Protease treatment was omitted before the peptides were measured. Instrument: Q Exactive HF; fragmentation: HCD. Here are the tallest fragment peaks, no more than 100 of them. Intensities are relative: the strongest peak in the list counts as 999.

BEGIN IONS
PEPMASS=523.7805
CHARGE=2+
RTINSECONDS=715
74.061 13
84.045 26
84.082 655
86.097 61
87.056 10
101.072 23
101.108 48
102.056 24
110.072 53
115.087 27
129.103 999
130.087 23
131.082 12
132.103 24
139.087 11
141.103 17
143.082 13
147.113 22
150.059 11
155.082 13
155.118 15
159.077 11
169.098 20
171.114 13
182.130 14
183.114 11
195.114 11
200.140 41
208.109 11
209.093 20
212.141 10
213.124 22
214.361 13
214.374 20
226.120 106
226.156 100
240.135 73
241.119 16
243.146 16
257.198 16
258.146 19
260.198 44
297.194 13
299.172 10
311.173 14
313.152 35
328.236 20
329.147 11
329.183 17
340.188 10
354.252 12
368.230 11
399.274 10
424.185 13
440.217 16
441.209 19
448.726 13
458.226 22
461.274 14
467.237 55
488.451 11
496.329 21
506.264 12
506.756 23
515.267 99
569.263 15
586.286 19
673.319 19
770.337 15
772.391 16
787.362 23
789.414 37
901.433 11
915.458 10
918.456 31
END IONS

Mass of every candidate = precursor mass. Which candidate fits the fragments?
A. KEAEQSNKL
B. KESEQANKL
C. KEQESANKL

Answer: A
Series b and y, matched ions: 12 for A, 9 for B and 9 for C.

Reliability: high, 99%
Assignments: {"132.103": "y1", "260.198": "y2", "461.274": "y4", "789.414": "y7", "918.456": "y8", "258.146": "b2", "329.183": "b3", "458.226": "b4", "586.286": "b5", "673.319": "b6", "787.362": "b7", "915.458": "b8", "772.391": "y7-NH3", "901.433": "y8-NH3", "240.135": "b2-H2O", "241.119": "b2-NH3", "311.173": "b3-H2O", "440.217": "b4-H2O", "569.263": "b5-NH3", "770.337": "b7-NH3", "101.108": "a1", "515.267": "p-NH3 2+", "84.045": "immonium E-H2O", "84.082": "immonium K-NH3", "86.097": "immonium L/I", "87.056": "immonium N", "101.072": "immonium Q", "102.056": "immonium E"}